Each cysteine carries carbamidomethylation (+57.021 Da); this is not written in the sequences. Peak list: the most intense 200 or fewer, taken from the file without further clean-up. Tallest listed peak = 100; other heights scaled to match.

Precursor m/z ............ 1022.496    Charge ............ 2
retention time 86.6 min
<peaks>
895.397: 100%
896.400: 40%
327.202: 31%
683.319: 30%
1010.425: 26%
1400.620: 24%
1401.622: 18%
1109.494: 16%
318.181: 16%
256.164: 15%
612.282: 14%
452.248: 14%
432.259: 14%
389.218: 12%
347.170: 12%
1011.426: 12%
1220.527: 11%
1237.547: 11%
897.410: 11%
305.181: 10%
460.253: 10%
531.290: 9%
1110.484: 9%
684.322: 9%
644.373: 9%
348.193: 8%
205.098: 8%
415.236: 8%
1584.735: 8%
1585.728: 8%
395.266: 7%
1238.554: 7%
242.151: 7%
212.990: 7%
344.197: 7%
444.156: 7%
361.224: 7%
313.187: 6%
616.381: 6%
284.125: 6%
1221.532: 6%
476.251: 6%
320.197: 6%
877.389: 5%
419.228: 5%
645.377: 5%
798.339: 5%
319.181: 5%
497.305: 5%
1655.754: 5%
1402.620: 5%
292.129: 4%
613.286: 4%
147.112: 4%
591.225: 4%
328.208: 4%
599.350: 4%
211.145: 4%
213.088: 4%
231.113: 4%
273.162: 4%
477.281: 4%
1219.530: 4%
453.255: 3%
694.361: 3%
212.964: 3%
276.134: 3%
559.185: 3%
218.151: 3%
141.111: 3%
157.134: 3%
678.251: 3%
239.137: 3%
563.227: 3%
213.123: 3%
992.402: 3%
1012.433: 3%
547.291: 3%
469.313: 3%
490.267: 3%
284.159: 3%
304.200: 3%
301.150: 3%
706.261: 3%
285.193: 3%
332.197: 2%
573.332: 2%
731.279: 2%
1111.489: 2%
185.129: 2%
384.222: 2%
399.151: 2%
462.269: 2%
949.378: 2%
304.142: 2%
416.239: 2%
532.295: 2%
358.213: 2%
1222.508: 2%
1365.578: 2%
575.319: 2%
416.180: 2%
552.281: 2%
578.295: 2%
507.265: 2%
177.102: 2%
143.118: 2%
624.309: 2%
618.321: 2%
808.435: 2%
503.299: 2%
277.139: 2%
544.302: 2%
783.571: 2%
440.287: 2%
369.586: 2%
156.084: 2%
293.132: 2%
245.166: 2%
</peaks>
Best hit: FGIAAK[Propionyl]YQVDPDACFSAK
ID confidence: 0.90
Matched intensity: 78%
Measured neutral mass: 2042.977 Da
Residues the ladder does not order: F1-G2
Peak assignments: 147.112 (y1+); 157.134 (int(IA-CO)); 177.102 (a2+); 185.129 (int(IA)); 205.098 (b2+); 213.088 (int(DP)); 218.151 (y2+); 242.151 (int(GIA)); 256.164 (int(AK[Propionyl])); 284.125 (int(PDA)); 292.129 (int(YQ)); 293.132 (int(YQ) isotope); 305.181 (y3+); 313.187 (int(GIAA)); 318.181 (b3+); 320.197 (int(K[Propionyl]Y-CO)); 327.202 (int(AAK[Propionyl])); 328.208 (int(AAK[Propionyl]) isotope); 348.193 (int(K[Propionyl]Y)); 361.224 (a4+); 389.218 (b4+); 399.151 (int(DPDA)); 419.228 (int(AK[Propionyl]Y)); 432.259 (a5+); 440.287 (int(IAAK[Propionyl])); 444.156 (int(PDAC)); 452.248 (y4+); 453.255 (y4+ isotope); 460.253 (b5+); 476.251 (int(K[Propionyl]YQ)); 490.267 (int(AAK[Propionyl]Y)); 547.291 (int(AK[Propionyl]YQ)); 575.319 (int(K[Propionyl]YQV)); 591.225 (int(PDACF)); 612.282 (y5+); 613.286 (y5+ isotope); 616.381 (a6+); 644.373 (b6+); 645.377 (b6+ isotope); 678.251 (int(PDACFS)); 683.319 (y6+); 684.322 (y6+ isotope); 798.339 (y7+); 877.389 (y8-H2O+); 895.397 (y8+); 896.400 (y8+ isotope); 897.410 (y8+ 2nd isotope); 992.402 (y9-H2O+); 1010.425 (y9+); 1011.426 (y9+ isotope); 1012.433 (y9+ 2nd isotope); 1109.494 (y10+); 1219.530 (y11-H2O+); 1220.527 (y11-NH3+); 1221.532 (y11-NH3+ isotope); 1237.547 (y11+); 1238.554 (y11+ isotope); 1400.620 (y12+); 1401.622 (y12+ isotope); 1402.620 (y12+ 2nd isotope); 1584.735 (y13+); 1585.728 (y13+ isotope); 1655.754 (y14+)

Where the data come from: Organism(s): Mus musculus. Sample conditions: strain: 3T3-L1; material: differentiating adipocyte cells; extract: acetyl-lysine peptide immunoaffinity enrichment. For digestion, trypsin was used. Instrument for these spectra: Q Exactive HF.